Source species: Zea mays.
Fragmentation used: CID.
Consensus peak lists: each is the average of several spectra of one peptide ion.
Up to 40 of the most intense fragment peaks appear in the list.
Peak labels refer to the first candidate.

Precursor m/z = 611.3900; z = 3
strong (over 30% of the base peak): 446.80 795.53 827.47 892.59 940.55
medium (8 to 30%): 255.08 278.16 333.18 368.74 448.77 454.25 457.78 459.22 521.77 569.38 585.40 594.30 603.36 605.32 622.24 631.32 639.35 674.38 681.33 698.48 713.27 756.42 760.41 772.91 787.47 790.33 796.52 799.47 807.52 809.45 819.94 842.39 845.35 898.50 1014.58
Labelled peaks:
ion	m/z
y5	585.40
y6	698.48
y7	795.53
y8	892.59
y8 2+	446.80
b8	827.47
b9	940.55
y11-NH3 2+	603.36
b8-H2O	809.45
a8	799.47
Match: VKVLLGGC(+57.02)IPPLLALLR
Posterior probability: 90%
Mods: carbamidomethylation on C8; Calculated monoisotopic mass: 1831.1481 Da; Explained intensity: 51%; Bond coverage: 5 of 16